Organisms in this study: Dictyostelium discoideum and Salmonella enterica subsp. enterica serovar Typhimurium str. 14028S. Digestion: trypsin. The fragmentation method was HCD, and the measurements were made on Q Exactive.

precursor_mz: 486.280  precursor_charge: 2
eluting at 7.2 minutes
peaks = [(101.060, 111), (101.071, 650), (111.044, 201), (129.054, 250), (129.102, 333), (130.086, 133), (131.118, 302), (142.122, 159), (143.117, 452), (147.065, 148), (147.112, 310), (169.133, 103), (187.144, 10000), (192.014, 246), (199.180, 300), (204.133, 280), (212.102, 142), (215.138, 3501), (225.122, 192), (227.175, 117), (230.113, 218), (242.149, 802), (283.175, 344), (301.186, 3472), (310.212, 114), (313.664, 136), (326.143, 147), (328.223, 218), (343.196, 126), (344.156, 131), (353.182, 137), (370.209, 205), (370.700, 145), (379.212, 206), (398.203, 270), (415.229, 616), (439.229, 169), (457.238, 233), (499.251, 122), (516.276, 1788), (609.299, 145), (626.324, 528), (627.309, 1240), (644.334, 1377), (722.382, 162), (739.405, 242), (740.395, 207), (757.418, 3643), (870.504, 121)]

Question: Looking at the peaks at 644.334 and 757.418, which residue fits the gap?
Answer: The residue matching the gap of 113.084 is leucine or isoleucine (L/I), residue mass 113.084.

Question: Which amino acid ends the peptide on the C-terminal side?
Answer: K, lysine.

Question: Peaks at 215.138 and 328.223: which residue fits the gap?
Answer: Gap of 113.085 observed, consistent with residue mass 113.084 for leucine or isoleucine (L/I).

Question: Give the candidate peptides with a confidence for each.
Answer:
1) TLLQTNPGK [secure]

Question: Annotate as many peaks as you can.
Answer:
m/z 101.071: Q immonium
m/z 129.102: y(1)-H2O+
m/z 130.086: y(1)-NH3+
m/z 147.112: y(1)+
m/z 187.144: a(2)+
m/z 199.180: internal LL-CO
m/z 204.133: y(2)+
m/z 212.102: internal NP
m/z 215.138: b(2)+
m/z 227.175: internal LL
m/z 230.113: internal QT
m/z 242.149: internal LQ
m/z 283.175: y(3)-H2O+
m/z 301.186: y(3)+
m/z 310.212: b(3)-H2O+
m/z 313.664: y(6)-H2O++
m/z 326.143: internal QTN-H2O
m/z 328.223: b(3)+
m/z 343.196: internal LQT
m/z 344.156: internal QTN
m/z 370.209: y(7)-H2O++
m/z 370.700: y(7)-NH3++
m/z 379.212: y(7)++
m/z 398.203: y(4)-NH3+
m/z 415.229: y(4)+
m/z 457.238: internal LQTN
m/z 499.251: y(5)-NH3+
m/z 516.276: y(5)+
m/z 626.324: y(6)-H2O+
m/z 627.309: y(6)-NH3+
m/z 644.334: y(6)+
m/z 739.405: y(7)-H2O+
m/z 740.395: y(7)-NH3+
m/z 757.418: y(7)+
m/z 870.504: y(8)+

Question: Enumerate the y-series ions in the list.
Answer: y1, y2, y3, y4, y5, y6, y7 and y8.

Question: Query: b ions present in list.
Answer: b2 and b3.

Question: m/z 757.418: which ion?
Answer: mz=757.418; ion=y(7)+; description=the last 7 residues (LQTNPGK), charge 1+

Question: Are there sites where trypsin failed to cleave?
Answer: No.